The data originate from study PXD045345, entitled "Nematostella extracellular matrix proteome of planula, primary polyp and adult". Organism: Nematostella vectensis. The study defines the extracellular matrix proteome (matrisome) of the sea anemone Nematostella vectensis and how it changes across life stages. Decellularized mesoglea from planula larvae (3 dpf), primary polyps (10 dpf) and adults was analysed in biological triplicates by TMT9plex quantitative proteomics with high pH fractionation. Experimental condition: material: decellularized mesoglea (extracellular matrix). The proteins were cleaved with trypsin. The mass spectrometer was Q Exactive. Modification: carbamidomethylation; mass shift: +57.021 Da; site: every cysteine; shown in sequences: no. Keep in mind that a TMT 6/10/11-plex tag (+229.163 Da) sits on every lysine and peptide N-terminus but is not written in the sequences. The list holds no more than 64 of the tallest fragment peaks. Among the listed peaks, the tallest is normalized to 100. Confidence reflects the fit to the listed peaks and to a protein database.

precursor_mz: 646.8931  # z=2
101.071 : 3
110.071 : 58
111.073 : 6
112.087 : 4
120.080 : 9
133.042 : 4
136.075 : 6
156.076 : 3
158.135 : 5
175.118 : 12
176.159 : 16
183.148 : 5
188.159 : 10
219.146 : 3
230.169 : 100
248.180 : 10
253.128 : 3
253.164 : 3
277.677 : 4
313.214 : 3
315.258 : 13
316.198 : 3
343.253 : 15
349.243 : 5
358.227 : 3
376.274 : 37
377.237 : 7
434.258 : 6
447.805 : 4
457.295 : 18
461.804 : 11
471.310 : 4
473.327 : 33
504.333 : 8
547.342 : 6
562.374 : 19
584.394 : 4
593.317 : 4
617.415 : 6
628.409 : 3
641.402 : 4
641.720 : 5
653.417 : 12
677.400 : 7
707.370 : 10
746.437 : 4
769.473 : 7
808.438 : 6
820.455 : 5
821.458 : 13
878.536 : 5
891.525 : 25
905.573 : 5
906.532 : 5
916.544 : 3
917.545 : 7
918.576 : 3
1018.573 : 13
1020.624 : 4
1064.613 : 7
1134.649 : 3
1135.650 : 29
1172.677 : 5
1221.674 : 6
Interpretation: FGLCLPK
P(correct): 0.98
Modified residues: only the fixed ones | Calculated monoisotopic mass: 1291.7728 Da | Precursor error: -0.9 ppm | Matched intensity: 34% | Cleavages seen: 6 of 6 | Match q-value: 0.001 | Protein match: EF-hand domain-containing protein (NEMVEDRAFT_v1g184535, A7S1I1) | Position in protein: 668-674 | Neutral mass: 1291.772 Da | Order taken from the database: none
Marked peaks:
101.071 : 3 ?
110.071 : 58 ?
111.073 : 6 ?
112.087 : 4 ?
120.080 : 9 immonium F
133.042 : 4 immonium C(cam)
136.075 : 6 ?
156.076 : 3 ?
158.135 : 5 ?
175.118 : 12 ?
176.159 : 16 ?
183.148 : 5 ?
188.159 : 10 ?
219.146 : 3 ?
230.169 : 100 cleaved tag
248.180 : 10 ?
253.128 : 3 ?
253.164 : 3 ?
277.677 : 4 ?
313.214 : 3 ?
315.258 : 13 ?
316.198 : 3 ?
343.253 : 15 ?
349.243 : 5 a1
358.227 : 3 ?
376.274 : 37 y1
377.237 : 7 b1
434.258 : 6 b2
447.805 : 4 ?
457.295 : 18 ?
461.804 : 11 ?
471.310 : 4 ?
473.327 : 33 y2
504.333 : 8 ?
547.342 : 6 b3
562.374 : 19 ?
584.394 : 4 ?
593.317 : 4 ?
617.415 : 6 ?
628.409 : 3 ?
641.402 : 4 ?
641.720 : 5 ?
653.417 : 12 ?
677.400 : 7 ?
707.370 : 10 b4
746.437 : 4 y4
769.473 : 7 ?
808.438 : 6 ?
820.455 : 5 b5
821.458 : 13 ?
878.536 : 5 ?
891.525 : 25 ?
905.573 : 5 ?
906.532 : 5 ?
916.544 : 3 y6
917.545 : 7 ?
918.576 : 3 ?
1018.573 : 13 ?
1020.624 : 4 ?
1064.613 : 7 ?
1134.649 : 3 ?
1135.650 : 29 ?
1172.677 : 5 ?
1221.674 : 6 ?